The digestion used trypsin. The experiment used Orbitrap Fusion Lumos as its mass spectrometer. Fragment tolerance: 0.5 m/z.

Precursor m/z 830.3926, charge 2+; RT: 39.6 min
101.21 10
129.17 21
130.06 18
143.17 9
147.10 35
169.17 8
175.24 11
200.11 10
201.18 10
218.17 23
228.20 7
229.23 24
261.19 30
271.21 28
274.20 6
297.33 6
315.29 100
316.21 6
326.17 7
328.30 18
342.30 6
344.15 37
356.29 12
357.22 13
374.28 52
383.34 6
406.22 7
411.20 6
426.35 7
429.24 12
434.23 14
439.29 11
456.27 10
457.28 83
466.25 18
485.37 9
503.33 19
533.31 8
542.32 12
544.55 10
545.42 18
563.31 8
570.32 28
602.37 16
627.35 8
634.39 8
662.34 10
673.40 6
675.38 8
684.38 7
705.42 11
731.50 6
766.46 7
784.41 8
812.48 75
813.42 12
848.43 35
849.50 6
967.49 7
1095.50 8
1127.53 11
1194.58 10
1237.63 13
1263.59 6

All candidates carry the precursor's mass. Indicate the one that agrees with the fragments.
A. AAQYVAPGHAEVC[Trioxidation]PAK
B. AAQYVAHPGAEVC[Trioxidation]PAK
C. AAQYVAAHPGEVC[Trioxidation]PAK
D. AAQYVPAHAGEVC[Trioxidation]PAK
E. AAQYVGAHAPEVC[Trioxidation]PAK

It's C: AAQYVAAHPGEVC[Trioxidation]PAK. b and y ions matched to peaks: 12 for A, 13 for B, 16 for C, 13 for D and 12 for E.

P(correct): 90%
Peak labels: 129.17 -> y1-H2O, 143.17 -> b2, 147.10 -> y1, 200.11 -> y2-H2O, 201.18 -> y2-NH3, 218.17 -> y2, 271.21 -> b3, 297.33 -> y3-H2O, 315.29 -> y3, 406.22 -> a4, 434.23 -> b4, 466.25 -> y4, 533.31 -> b5, 673.40 -> b13^2+, 675.38 -> b7, 784.41 -> a8, 812.48 -> b8, 813.42 -> b8 iso1, 848.43 -> y8, 849.50 -> y8 iso1, 967.49 -> y9-H2O, 1095.50 -> b11, 1127.53 -> y11, 1194.58 -> b12